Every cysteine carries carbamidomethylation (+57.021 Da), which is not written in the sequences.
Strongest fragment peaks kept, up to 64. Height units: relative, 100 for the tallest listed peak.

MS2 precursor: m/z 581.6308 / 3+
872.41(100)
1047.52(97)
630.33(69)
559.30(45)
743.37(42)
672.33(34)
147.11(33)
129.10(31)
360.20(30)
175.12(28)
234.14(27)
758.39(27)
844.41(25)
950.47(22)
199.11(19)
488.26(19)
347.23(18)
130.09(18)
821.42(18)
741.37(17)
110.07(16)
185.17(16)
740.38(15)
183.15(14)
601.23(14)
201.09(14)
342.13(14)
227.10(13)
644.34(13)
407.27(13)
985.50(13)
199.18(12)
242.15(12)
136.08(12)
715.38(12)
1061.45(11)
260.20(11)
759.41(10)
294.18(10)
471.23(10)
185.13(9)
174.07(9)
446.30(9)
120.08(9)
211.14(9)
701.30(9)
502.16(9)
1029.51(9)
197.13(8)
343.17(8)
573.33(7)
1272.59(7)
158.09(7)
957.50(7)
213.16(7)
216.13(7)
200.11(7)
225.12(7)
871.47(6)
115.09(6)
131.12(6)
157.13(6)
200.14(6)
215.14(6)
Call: SRDEALAELQAAQGGAR
Reliability: 99%
Formula: C70H119N25O27
Share of listed intensity explained: 40%
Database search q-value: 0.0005
Fragment annotation:
mz,ion
158.09,y1-NH3
175.12,y1
343.17,y4-NH3
360.20,y4
471.23,y5-NH3
488.26,y5
630.33,y7
644.34,a6
672.33,b6
715.38,a7
741.37,y8-NH3
743.37,b7
758.39,y8
844.41,a8
871.47,y9
872.41,b8
957.50,a9
985.50,b9

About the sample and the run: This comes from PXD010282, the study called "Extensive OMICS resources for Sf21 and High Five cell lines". The study covers Spodoptera frugiperda and Trichoplusia ni. Proteolytic enzyme: trypsin. Multiply charged fragments may be listed at their singly charged m/z, since the data were charge-deconvoluted.